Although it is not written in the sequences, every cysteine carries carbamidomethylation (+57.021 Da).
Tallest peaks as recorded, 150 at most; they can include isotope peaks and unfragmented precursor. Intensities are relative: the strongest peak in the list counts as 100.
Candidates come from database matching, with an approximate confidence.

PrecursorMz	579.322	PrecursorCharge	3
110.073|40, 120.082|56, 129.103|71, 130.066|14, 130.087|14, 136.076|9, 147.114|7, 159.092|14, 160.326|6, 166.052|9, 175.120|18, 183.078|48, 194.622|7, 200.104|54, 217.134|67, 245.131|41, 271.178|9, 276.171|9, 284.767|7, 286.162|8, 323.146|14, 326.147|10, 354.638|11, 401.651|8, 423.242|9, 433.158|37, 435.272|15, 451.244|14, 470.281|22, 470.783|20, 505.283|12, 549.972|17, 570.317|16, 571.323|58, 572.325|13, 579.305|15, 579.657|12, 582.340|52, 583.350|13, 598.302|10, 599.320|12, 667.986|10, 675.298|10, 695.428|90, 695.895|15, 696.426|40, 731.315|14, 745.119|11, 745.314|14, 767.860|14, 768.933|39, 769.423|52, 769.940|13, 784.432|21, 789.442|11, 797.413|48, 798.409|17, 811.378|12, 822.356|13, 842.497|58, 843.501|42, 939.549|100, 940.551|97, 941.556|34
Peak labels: H immonium 110.073 | F immonium 120.082 | y_1 175.120 | b_2-NH3 183.078 | b_2 200.104 | PF-CO internal 217.134 | PF internal 245.131 | y_2-NH3 271.178 | FK internal 276.171 | ANH internal 323.146 | y_3 435.272 | KANH internal 451.244 | y_7++ 470.281 | y_7++ iso1 470.783 | PFLF internal 505.283 | y_4 582.340 | y_5 695.428 | y_5 iso1 696.426 | y_12++ 768.933 | b_7 797.413 | b_7 iso1 798.409 | y_6 842.497 | y_6 iso1 843.501 | y_7 939.549 | y_7 iso1 940.551 | y_7 iso2 941.556
Candidate: AQFKANHPFLFFIR (prob. 0.99)
Elemental formula: C86H122N22O17 | Intensity explained: 63% | Bond coverage: 7 of 13 | Species: Homo sapiens | Stretches of unproven order: A1-Q2, F3-H7, F12-I13

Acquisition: Sample species: Homo sapiens. Cleavage enzyme: trypsin. How were the ions fragmented? By HCD.